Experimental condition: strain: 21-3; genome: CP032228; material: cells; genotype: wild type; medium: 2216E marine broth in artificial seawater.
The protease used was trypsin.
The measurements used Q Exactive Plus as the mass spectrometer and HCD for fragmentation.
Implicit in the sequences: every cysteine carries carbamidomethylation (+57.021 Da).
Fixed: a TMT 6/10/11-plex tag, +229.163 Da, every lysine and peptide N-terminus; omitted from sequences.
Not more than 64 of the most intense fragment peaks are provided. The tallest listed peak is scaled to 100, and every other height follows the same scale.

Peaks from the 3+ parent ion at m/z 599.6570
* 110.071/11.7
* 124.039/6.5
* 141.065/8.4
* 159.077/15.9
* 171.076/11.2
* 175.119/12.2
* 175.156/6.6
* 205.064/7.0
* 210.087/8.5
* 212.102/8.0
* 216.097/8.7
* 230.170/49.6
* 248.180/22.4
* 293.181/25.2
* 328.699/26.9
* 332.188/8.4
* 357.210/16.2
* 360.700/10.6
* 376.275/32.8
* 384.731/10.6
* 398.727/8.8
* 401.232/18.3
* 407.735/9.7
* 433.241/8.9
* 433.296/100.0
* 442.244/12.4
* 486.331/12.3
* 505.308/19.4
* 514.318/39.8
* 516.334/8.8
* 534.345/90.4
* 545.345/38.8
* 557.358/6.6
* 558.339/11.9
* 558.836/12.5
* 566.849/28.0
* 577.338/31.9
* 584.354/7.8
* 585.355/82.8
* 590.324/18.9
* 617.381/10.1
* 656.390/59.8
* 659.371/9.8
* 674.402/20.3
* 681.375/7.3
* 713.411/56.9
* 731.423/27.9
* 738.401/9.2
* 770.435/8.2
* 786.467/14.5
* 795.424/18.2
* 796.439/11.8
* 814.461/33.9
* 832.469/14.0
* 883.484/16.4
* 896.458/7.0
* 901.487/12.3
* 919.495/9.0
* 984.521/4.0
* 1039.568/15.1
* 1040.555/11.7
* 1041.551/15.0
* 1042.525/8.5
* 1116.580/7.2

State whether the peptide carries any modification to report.
Yes. Reportable: oxidation on M12.

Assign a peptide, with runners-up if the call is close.
GNLAAGTSTGGM(ox)TGK
Chance of being right: 99%
Other possibilities: -

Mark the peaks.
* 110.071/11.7 none
* 124.039/6.5 none
* 141.065/8.4 internal GT-H2O
* 159.077/15.9 internal GT
* 171.076/11.2 none
* 175.119/12.2 none
* 175.156/6.6 none
* 205.064/7.0 internal GM(ox)
* 210.087/8.5 none
* 212.102/8.0 none
* 216.097/8.7 internal TGG
* 230.170/49.6 cleaved tag
* 248.180/22.4 none
* 293.181/25.2 none
* 328.699/26.9 none
* 332.188/8.4 y(4)-H2O²⁺
* 357.210/16.2 none
* 360.700/10.6 y(5)-H2O²⁺
* 376.275/32.8 y(1)
* 384.731/10.6 none
* 398.727/8.8 none
* 401.232/18.3 b(2)
* 407.735/9.7 none
* 433.241/8.9 none
* 433.296/100.0 y(2)
* 442.244/12.4 none
* 486.331/12.3 none
* 505.308/19.4 none
* 514.318/39.8 b(3)
* 516.334/8.8 y(3)-H2O
* 534.345/90.4 y(3)
* 545.345/38.8 none
* 557.358/6.6 a(4)
* 558.339/11.9 none
* 558.836/12.5 none
* 566.849/28.0 none
* 577.338/31.9 none
* 584.354/7.8 none
* 585.355/82.8 b(4)
* 590.324/18.9 none
* 617.381/10.1 y(4)-CH4SO
* 656.390/59.8 b(5)
* 659.371/9.8 none
* 674.402/20.3 y(5)-CH4SO
* 681.375/7.3 y(4)
* 713.411/56.9 b(6)
* 731.423/27.9 y(6)-CH4SO
* 738.401/9.2 y(5)
* 770.435/8.2 none
* 786.467/14.5 a(7)
* 795.424/18.2 y(6)
* 796.439/11.8 b(7)-H2O
* 814.461/33.9 b(7)
* 832.469/14.0 y(7)-CH4SO
* 883.484/16.4 b(8)-H2O
* 896.458/7.0 y(7)
* 901.487/12.3 b(8)
* 919.495/9.0 none
* 984.521/4.0 b(9)-H2O
* 1039.568/15.1 none
* 1040.555/11.7 none
* 1041.551/15.0 b(10)-H2O
* 1042.525/8.5 b(10)-NH3
* 1116.580/7.2 b(11)

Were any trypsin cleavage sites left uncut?
Missed sites: 0.

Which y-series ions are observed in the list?
y1, y2, y3, y4, y5, y6 and y7.

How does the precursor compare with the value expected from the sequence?
Calculated m/z 599.6574 implies an error of -0.7 ppm.

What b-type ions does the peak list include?
b2, b3, b4, b5, b6, b7, b8 and b11.